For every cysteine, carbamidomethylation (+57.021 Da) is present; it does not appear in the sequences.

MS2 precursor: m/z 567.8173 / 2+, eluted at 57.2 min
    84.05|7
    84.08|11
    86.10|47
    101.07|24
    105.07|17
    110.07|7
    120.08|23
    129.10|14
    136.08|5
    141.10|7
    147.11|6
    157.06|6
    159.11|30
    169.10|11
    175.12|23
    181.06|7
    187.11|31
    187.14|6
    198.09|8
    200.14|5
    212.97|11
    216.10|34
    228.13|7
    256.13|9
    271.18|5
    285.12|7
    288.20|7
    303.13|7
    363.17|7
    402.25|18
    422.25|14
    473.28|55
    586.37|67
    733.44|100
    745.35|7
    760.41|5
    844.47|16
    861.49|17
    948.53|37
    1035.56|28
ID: VSSQFLANIR (prob. 99%)
Elemental formula: C50H83N15O15; Theoretical neutral mass: 1133.6193 Da; Mass error: +0.7 ppm; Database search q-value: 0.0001; Protein match: VWFD domain-containing protein (DPMN_105036, A0A9D4H8U5); Taxon: Dreissena polymorpha
Marked peaks: 84.05 (immonium Q-17); 86.10 (immonium L/I); 101.07 (immonium Q); 120.08 (immonium F); 159.11 (a2); 169.10 (b2-18); 175.12 (y1); 187.11 (b2); 198.09 (internal SQ-18); 200.14 (internal NI-28); 216.10 (internal SQ); 228.13 (internal NI); 256.13 (b3-18); 271.18 (y2-17); 285.12 (internal SSQ-18); 288.20 (y2); 303.13 (internal SSQ); 363.17 (internal SQF); 402.25 (y3); 473.28 (y4); 586.37 (y5); 733.44 (y6); 844.47 (y7-17); 861.49 (y7); 948.53 (y8); 1035.56 (y9)

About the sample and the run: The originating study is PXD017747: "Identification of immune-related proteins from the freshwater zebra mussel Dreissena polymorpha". The sample was obtained from Dreissena polymorpha. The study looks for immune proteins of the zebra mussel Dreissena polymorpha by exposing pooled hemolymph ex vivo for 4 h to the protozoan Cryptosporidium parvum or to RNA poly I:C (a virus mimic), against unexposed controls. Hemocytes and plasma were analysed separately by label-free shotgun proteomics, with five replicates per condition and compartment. Digestion of the proteins employed trypsin. Spectrometer: Q Exactive HF.